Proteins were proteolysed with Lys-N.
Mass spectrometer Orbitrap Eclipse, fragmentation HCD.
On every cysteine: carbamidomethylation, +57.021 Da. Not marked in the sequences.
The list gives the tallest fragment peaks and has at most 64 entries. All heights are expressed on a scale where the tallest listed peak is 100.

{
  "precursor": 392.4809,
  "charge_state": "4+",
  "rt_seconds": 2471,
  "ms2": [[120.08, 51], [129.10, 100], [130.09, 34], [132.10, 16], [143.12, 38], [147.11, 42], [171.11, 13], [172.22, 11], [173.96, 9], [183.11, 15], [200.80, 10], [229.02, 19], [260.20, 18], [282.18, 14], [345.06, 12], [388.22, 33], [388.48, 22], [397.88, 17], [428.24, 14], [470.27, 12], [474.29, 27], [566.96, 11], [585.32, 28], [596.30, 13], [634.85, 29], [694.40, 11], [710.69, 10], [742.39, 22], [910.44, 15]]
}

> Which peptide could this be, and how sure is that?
{"KAVVGEKIMHDVIK": 0.99}

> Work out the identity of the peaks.
m/z 147.11: y1
m/z 260.20: y2
m/z 474.29: y4
m/z 742.39: y6
m/z 428.24: y7^2
m/z 585.32: y10^2
m/z 634.85: y11^2
m/z 129.10: y1-H2O
m/z 130.09: y1-NH3
m/z 183.11: b2-NH3
m/z 282.18: b3-NH3
m/z 470.27: b9-NH3^2
m/z 596.30: b11-NH3^2
m/z 388.22: p-NH3^4
m/z 143.12: internal AV-CO
m/z 171.11: internal AV
m/z 388.48: p-NH3^4 M+1